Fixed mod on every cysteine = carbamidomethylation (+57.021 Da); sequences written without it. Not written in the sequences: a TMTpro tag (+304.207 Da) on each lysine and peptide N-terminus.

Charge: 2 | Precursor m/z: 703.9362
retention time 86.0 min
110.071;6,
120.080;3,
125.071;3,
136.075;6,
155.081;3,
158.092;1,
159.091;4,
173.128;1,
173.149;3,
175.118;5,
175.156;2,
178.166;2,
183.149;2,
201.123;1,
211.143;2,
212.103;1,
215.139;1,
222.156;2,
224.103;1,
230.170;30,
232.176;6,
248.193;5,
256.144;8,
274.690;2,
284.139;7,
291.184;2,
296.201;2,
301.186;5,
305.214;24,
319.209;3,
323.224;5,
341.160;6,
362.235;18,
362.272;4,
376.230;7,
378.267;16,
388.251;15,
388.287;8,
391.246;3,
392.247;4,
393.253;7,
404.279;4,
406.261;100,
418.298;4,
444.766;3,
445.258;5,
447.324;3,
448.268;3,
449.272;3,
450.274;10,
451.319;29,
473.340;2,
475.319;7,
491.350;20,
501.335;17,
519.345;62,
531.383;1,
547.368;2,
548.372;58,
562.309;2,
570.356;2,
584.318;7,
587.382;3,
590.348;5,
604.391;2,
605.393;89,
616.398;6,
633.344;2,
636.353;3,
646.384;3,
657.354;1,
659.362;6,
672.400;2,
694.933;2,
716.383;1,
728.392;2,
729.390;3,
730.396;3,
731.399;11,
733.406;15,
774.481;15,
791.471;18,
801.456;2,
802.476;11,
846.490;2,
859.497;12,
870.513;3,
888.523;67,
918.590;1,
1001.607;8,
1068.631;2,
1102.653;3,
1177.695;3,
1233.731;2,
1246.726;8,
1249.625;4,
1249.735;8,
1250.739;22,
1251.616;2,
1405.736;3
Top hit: TLPWGPK, probability 99%
Modifications: only the fixed ones
Formula: C55[13C]14H109N11[15N]4O15
Theoretical neutral mass: 1405.8579 Da
Precursor mass error: -0.0 ppm
Matched intensity: 63%
Cleavages seen: 6 of 6
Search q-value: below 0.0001
From protein: Vigilin (Hdlbp, Q8VDJ3)
Organism: Mus musculus
Observed mass: 1405.858 Da
Residues whose order the peaks leave open: none
Peak labels: internal GP 155.081, W immonium 159.091, internal LP-CO 183.149, internal LP 211.143, internal PW-CO 256.144, internal PW 284.139, intact tag 305.214, internal PWG 341.160, a1 378.267, b1 406.261, y5 2+ 444.766, y1 451.319, a2 491.350, b2-H2O 501.335, b2 519.345, y2 548.372, y3-H2O 587.382, y3 605.393, b3 616.398, parent-H2O 2+ 694.933, a4 774.481, y4 791.471, b4 802.476, b5 859.497, y5 888.523, y6 1001.607

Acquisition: Sample origin: Mus musculus. Sample conditions: material: chondrocytes; extract: total protein (unenriched); fraction: 09. enzyme=trypsin. What were the spectra measured on? Orbitrap Fusion Lumos.